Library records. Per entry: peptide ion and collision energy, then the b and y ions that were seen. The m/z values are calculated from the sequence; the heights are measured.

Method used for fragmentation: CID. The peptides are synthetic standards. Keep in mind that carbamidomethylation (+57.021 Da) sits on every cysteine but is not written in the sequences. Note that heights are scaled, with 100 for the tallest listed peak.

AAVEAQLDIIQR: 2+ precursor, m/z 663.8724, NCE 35
242.150 -- 7 = b3
303.178 -- 25 = y2
371.193 -- 16 = b4
416.262 -- 73 = y3
442.230 -- 18 = b5
443.261 -- 5 = y7^2+
478.780 -- 5 = y8^2+
529.346 -- 31 = y4
543.301 -- 15 = y9^2+
570.288 -- 33 = b6
592.835 -- 49 = y10^2+
628.354 -- 20 = y11^2+
644.373 -- 100 = y5
683.372 -- 40 = b7
757.457 -- 64 = y6
798.399 -- 35 = b8
885.515 -- 65 = y7
911.483 -- 58 = b9
956.552 -- 55 = y8
1024.567 -- 36 = b10
1085.595 -- 27 = y9
1152.626 -- 24 = b11

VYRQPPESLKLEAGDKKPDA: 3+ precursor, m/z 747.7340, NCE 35
302.135 -- 13 = y3
371.206 -- 2 = b6^2+
401.209 -- 1 = y8^2+
430.230 -- 6 = y4
435.727 -- 2 = b7^2+
479.243 -- 4 = b8^2+
522.272 -- 6 = y10^2+
535.785 -- 1 = b9^2+
558.325 -- 16 = y5
586.320 -- 3 = y11^2+
599.833 -- 12 = b10^2+
642.862 -- 2 = y12^2+
644.352 -- 7 = b5
656.375 -- 25 = b11^2+
673.352 -- 3 = y6
686.378 -- 11 = y13^2+
720.896 -- 17 = b12^2+
730.373 -- 26 = y7
741.404 -- 2 = b6
756.414 -- 4 = b13^2+
784.925 -- 3 = b14^2+
799.425 -- 3 = y15^2+
801.410 -- 11 = y8
842.439 -- 55 = b15^2+
847.952 -- 2 = y16^2+
870.447 -- 12 = b7
906.486 -- 26 = b16^2+
911.981 -- 2 = y17^2+
930.453 -- 10 = y9
957.479 -- 4 = b8
970.534 -- 100 = b17^2+
990.031 -- 1 = y18^2+
1019.060 -- 2 = b18^2+
1043.537 -- 12 = y10
1070.563 -- 20 = b9
1071.563 -- 12 = y19^2+
1171.632 -- 1 = y11
1198.658 -- 4 = b10
1440.785 -- 1 = b12

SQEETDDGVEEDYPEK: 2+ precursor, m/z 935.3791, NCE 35
345.140 -- 6 = b3
373.208 -- 52 = y3
474.183 -- 9 = b4
504.730 -- 1 = y8^2+
536.271 -- 30 = y4
575.231 -- 7 = b5
590.754 -- 2 = y10^2+
651.298 -- 20 = y5
690.258 -- 11 = b6
763.312 -- 4 = y13^2+
780.341 -- 33 = y6
805.285 -- 19 = b7
827.834 -- 15 = y14^2+
862.306 -- 6 = b8
891.863 -- 11 = y15^2+
909.384 -- 100 = y7
961.375 -- 28 = b9
1008.452 -- 11 = y8
1065.474 -- 50 = y9
1090.417 -- 14 = b10
1180.500 -- 36 = y10
1219.460 -- 14 = b11
1295.527 -- 36 = y11
1334.487 -- 34 = b12
1396.575 -- 42 = y12
1497.550 -- 57 = b13
1525.618 -- 23 = y13
1594.603 -- 2 = b14
1654.660 -- 27 = y14
1723.645 -- 7 = b15

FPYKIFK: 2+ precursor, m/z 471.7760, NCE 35
147.113 -- 2 = y1
245.128 -- 9 = b2
294.181 -- 5 = y2
349.715 -- 9 = y5^2+
398.242 -- 100 = y6^2+
407.265 -- 9 = y3
408.192 -- 4 = b3
535.360 -- 7 = y4
536.287 -- 5 = b4
649.371 -- 6 = b5
698.424 -- 35 = y5
795.476 -- 24 = y6
796.439 -- 21 = b6

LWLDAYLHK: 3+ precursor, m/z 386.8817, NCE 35
147.113 -- 2 = y1
280.663 -- 2 = y4^2+
284.172 -- 2 = y2
300.171 -- 21 = b2
316.182 -- 17 = y5^2+
373.695 -- 3 = y6^2+
397.256 -- 4 = y3
430.237 -- 100 = y7^2+
506.766 -- 2 = b8^2+
523.277 -- 60 = y8^2+
528.282 -- 5 = b4
560.319 -- 2 = y4
599.319 -- 2 = b5
631.356 -- 4 = y5
746.383 -- 4 = y6

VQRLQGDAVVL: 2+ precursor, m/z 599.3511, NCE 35
228.134 -- 1 = b2
231.170 -- 12 = y2
384.235 -- 2 = b3
399.217 -- 1 = b7^2+
401.276 -- 1 = y4
434.735 -- 5 = b8^2+
484.270 -- 58 = b9^2+
497.319 -- 2 = b4
516.303 -- 1 = y5
533.804 -- 100 = b10^2+
573.324 -- 2 = y6
625.378 -- 7 = b5
701.383 -- 1 = y7
797.426 -- 4 = b7
868.464 -- 7 = b8
967.532 -- 48 = b9
970.568 -- 2 = y9
1066.600 -- 2 = b10

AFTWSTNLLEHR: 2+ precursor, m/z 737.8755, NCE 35
219.113 -- 1 = b2
312.178 -- 20 = y2
320.160 -- 11 = b3
391.219 -- 1 = y6^2+
441.220 -- 37 = y3
441.743 -- 5 = y7^2+
485.259 -- 9 = y8^2+
506.240 -- 4 = b4
554.305 -- 30 = y4
578.299 -- 37 = y9^2+
593.272 -- 5 = b5
628.823 -- 100 = y10^2+
650.820 -- 2 = b11^2+
667.389 -- 16 = y5
694.320 -- 13 = b6
702.357 -- 18 = y11^2+
781.432 -- 31 = y6
808.362 -- 3 = b7
882.479 -- 47 = y7
921.446 -- 10 = b8
969.511 -- 86 = y8
1034.531 -- 7 = b9
1155.591 -- 31 = y9
1163.573 -- 7 = b10
1256.638 -- 19 = y10
1300.632 -- 12 = b11

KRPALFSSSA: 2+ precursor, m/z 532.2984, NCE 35
177.087 -- 18 = y2
264.119 -- 8 = y3
285.203 -- 38 = b2
351.151 -- 7 = y4
357.227 -- 7 = b6^2+
382.256 -- 3 = b3
400.742 -- 20 = b7^2+
444.259 -- 42 = b8^2+
453.293 -- 17 = b4
468.251 -- 12 = y9^2+
487.775 -- 100 = b9^2+
498.219 -- 33 = y5
566.377 -- 55 = b5
611.304 -- 8 = y6
682.341 -- 3 = y7
713.446 -- 65 = b6
779.393 -- 72 = y8
800.478 -- 30 = b7
887.510 -- 27 = b8
935.495 -- 20 = y9
974.542 -- 3 = b9

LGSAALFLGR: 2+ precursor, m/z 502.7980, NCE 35
171.113 -- 5 = b2
175.119 -- 11 = y1
232.140 -- 27 = y2
258.145 -- 7 = b3
329.182 -- 9 = b4
338.711 -- 2 = y6^2+
345.224 -- 36 = y3
400.219 -- 29 = b5
417.745 -- 11 = y8^2+
446.256 -- 39 = y9^2+
492.293 -- 100 = y4
513.303 -- 16 = b6
605.377 -- 79 = y5
660.372 -- 12 = b7
676.414 -- 52 = y6
747.451 -- 11 = y7
773.456 -- 14 = b8
830.477 -- 5 = b9
834.483 -- 16 = y8
891.505 -- 9 = y9

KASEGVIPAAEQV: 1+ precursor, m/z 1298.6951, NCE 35
473.235 -- 2 = b5
572.304 -- 9 = b6
614.314 -- 79 = y6
685.388 -- 100 = b7
727.398 -- 22 = y7
782.441 -- 4 = b8
853.478 -- 18 = b9
883.488 -- 7 = y9
924.515 -- 35 = b10
1012.531 -- 5 = y10
1053.557 -- 62 = b11
1099.563 -- 7 = y11
1170.600 -- 5 = y12
1181.616 -- 48 = b12

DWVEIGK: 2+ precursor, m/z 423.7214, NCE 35
204.134 -- 4 = y2
302.114 -- 51 = b2
317.218 -- 4 = y3
366.208 -- 2 = y6^2+
401.182 -- 8 = b3
446.261 -- 23 = y4
530.225 -- 3 = b4
545.329 -- 100 = y5
643.309 -- 3 = b5